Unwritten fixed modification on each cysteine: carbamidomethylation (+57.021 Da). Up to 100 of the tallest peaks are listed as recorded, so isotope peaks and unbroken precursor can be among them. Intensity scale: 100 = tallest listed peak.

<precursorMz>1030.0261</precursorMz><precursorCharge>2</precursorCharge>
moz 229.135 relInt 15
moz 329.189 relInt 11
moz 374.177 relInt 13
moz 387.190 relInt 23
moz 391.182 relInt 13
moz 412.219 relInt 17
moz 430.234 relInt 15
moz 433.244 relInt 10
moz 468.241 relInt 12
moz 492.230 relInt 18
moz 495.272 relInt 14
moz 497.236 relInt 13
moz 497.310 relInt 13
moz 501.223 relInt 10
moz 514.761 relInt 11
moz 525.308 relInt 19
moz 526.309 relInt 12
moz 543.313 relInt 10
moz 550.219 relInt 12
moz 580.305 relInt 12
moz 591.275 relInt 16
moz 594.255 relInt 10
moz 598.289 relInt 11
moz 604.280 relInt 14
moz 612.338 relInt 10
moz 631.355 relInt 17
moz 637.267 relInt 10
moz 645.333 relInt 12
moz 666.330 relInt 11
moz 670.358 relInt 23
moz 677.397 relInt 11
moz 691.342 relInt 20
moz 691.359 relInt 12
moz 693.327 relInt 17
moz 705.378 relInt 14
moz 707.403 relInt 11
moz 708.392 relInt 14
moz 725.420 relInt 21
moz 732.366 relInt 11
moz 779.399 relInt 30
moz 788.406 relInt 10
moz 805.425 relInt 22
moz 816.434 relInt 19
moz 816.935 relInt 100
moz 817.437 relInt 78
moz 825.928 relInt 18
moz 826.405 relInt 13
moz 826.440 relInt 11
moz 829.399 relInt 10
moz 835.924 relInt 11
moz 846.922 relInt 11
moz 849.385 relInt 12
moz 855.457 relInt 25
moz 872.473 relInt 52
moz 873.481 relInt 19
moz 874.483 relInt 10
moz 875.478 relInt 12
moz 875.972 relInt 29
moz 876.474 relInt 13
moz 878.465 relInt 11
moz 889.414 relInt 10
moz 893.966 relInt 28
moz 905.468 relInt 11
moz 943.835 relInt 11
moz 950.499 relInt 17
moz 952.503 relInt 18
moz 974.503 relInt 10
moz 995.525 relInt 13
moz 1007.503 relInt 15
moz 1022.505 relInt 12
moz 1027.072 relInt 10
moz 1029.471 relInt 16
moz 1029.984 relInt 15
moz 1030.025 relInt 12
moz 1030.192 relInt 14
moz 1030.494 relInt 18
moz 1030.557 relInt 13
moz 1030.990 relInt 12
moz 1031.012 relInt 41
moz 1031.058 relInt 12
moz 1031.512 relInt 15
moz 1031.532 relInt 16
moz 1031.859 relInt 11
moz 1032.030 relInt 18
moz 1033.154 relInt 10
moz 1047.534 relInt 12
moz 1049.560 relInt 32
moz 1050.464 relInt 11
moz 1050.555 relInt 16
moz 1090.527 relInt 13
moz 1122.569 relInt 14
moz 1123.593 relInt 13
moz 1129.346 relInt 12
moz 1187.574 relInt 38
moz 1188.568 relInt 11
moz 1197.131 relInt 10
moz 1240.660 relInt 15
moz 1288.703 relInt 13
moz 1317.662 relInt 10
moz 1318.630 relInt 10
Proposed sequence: QITSISIEPGVDVEVTVADS
Posterior probability: 90%
Other contenders: none
Modifications: none
Mass error: +0.4 ppm
Backbone bonds with an ion: 6 of 19
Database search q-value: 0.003
Precursor neutral mass: 2058.038 Da
Explained peaks: b8 at 872.473; y12 at 1187.574; internal TVAD at 387.190; b7-H2O at 725.420; b5-H2O at 525.308; b8 M+1 at 873.481; y5 at 492.230; b9-NH3 at 952.503; b4-H2O at 412.219; b4 at 430.234; y11 at 1090.527; y4 at 391.182; precursor(2+) at 1030.025; b5-H2O M+1 at 526.309; y12 M+1 at 1188.568; b5 at 543.313; b8 M+2 at 874.483; b6-H2O at 612.338
Likely co-fragmented peptide: DYFPAVDSIVFLVDSVDR, charge 2, m/z 1029.02; its peaks: y5 at 591.275; b5 at 594.255; b6 at 693.327; y8 at 950.499; y9 at 1049.560

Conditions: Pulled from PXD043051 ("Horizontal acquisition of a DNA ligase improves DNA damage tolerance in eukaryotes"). In terms of species, the sample is from Adineta vaga. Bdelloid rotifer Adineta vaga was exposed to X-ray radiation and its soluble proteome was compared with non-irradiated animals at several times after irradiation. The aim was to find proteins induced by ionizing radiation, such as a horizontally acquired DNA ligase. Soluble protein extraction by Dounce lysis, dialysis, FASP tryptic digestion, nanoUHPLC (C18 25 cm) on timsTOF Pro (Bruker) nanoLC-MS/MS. Sample conditions: material: whole animal soluble protein extract. The peptides come from proteins digested with trypsin. Which instrument? timsTOF Pro.